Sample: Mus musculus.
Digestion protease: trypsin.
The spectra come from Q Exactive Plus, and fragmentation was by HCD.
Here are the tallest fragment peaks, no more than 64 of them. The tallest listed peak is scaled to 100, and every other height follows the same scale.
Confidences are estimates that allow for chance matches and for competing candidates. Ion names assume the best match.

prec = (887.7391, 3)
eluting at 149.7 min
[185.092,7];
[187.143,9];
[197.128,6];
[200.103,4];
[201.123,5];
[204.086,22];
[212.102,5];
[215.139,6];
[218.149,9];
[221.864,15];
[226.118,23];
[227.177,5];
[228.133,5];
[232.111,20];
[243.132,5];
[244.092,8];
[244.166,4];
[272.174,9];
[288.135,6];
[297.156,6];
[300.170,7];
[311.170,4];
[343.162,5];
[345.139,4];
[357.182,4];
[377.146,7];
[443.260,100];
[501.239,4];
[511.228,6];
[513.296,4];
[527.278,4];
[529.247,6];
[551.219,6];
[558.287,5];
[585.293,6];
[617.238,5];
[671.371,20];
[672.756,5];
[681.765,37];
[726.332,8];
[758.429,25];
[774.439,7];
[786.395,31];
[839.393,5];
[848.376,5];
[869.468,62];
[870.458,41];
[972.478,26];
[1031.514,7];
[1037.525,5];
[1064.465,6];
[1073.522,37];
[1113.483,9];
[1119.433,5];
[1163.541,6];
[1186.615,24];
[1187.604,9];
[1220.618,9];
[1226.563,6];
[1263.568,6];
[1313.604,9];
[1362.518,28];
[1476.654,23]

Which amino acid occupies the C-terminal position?
Lysine, i.e. K.

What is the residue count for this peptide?
The peptide is 22 residues long.

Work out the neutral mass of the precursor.
The expression (m/z − 1.00728) × 3 evaluates to 2660.195 Da.

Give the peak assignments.
* 218.149 = y2+
* 443.260 = y4+
* 558.287 = y5+
* 671.371 = y6+
* 786.395 = y7+
* 972.478 = y8+
* 1073.522 = y9+
* 1186.615 = y10+
* 1119.433 = b9+
* 617.238 = b10++
* 1362.518 = b11+
* 681.765 = b11++
* 201.123 = y2-NH3+
* 585.293 = y10-NH3++
* 551.219 = b9-H2O++
* 672.756 = b11-H2O++
* 232.111 = a2+
* 187.143 = LT-CO internal
* 197.128 = LT-H2O internal
* 200.103 = QA internal
* 215.139 = LT internal
* 226.118 = PQ internal
* 227.177 = IL internal
* 243.132 = EI internal
* 244.092 = NE internal
* 288.135 = TW internal
* 297.156 = PQA internal
* 345.139 = TNE internal

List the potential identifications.
C[Carbamidomethyl]VNDMHNFTNEILTWDLDPQAK (99%)